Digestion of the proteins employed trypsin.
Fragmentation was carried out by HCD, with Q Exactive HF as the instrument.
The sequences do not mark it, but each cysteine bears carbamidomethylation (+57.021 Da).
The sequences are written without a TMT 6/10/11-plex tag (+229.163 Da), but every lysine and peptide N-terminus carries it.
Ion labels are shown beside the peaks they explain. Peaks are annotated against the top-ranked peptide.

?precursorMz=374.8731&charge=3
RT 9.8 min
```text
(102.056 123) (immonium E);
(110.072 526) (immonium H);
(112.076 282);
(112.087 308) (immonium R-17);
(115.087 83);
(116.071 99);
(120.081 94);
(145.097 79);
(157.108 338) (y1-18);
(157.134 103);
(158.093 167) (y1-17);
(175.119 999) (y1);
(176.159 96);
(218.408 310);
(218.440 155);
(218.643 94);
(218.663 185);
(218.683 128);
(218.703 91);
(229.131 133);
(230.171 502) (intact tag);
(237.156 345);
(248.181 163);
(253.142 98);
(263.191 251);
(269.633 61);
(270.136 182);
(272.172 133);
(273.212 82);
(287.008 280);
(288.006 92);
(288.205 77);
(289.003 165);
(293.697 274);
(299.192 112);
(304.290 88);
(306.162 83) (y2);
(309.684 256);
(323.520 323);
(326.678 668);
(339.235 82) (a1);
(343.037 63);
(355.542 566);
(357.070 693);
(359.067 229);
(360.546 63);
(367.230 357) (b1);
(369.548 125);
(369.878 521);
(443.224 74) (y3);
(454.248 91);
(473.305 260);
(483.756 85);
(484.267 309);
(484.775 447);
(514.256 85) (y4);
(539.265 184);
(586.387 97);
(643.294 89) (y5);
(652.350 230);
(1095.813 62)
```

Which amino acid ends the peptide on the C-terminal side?
R, arginine.

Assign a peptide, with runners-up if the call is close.
1. HLEAHMR (very strong, 99%)

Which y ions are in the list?
y1, y2, y3, y4 and y5.